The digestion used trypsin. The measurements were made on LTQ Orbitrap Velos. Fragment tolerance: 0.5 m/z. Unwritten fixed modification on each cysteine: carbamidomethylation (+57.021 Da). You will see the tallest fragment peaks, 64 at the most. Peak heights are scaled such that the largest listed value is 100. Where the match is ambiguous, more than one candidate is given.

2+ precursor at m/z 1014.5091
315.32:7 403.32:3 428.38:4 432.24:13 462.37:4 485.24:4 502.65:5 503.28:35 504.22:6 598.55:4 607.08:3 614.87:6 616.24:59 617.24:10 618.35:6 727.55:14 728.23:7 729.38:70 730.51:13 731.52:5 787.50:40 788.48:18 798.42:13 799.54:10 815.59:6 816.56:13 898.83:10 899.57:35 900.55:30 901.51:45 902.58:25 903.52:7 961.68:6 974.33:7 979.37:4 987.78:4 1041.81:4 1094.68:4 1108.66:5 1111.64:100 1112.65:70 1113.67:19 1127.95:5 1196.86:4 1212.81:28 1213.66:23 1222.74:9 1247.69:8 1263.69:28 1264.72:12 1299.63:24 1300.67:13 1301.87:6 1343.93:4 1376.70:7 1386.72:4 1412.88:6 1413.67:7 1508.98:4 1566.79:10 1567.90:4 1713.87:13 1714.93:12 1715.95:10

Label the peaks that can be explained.
315.32 y_3; 462.37 y_4; 787.50 y_7; 901.51 y_8; 1111.64 y_10; 1212.81 y_11; 607.08 y_11++; 1299.63 y_12; 1412.88 y_13; 432.24 b_3; 503.28 b_4; 616.24 b_5; 729.38 b_6; 816.56 b_7; 1566.79 b_14; 1713.87 b_15; 1094.68 y_10-NH3; 1508.98 y_14-NH3; 485.24 b_4-H2O; 798.42 b_7-H2O; 899.57 b_8-H2O; 504.22 b_4 13C; 617.24 b_5 13C; 730.51 b_6 13C; 902.58 y_8 13C; 1112.65 y_10 13C; 1213.66 y_11 13C; 1300.67 y_12 13C; 1567.90 b_14 13C; 1714.93 b_15 13C

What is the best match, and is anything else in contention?
(ac)-MEEALLSTPINPNNFPAK (confident)

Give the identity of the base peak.
The signal at m/z 1111.64 is annotated y_10: the last 10 residues (PINPNNFPAK), charge 1+.